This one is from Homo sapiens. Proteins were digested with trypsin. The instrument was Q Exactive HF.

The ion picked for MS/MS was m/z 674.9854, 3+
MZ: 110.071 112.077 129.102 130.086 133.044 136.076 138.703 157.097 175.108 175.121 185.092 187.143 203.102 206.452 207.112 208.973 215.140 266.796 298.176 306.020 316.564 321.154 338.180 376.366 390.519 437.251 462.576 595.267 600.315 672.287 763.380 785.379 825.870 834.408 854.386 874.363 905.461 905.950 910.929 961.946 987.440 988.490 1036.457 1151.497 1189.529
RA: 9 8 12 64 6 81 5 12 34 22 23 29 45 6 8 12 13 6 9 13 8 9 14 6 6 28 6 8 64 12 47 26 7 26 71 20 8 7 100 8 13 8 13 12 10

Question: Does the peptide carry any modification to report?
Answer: No modification to report.

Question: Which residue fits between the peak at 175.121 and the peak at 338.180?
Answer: Observed 163.059, residue mass 163.063, matched to tyrosine (Y).

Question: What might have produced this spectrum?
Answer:
- TTIGDREVDSDAYYVYR | very high, 99%

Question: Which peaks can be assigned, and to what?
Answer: y1 at 175.12, y2 at 338.18, y3 at 437.25, y4 at 600.32, y5 at 763.38, y6 at 834.41, y8 at 1036.46, y9 at 1151.50, y13^2 at 825.87, y14^2 at 854.39, y15^2 at 910.93, b2 at 203.10, b11 at 1189.53, b11^2 at 595.27, y2-17 at 321.15, b2-18 at 185.09, b3-18 at 298.18, a2 at 175.11, TI-28 internal at 187.14, TI internal at 215.14, imm Y at 136.08

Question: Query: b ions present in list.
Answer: b2 and b11.

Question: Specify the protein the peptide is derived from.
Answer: Platelet-derived growth factor receptor beta (PDGFRB, P09619), residues 192 to 208.

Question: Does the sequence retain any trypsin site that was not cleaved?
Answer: 1 (after R6).

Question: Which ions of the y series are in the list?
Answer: y1, y2, y3, y4, y5, y6, y8, y9, y13, y14 and y15.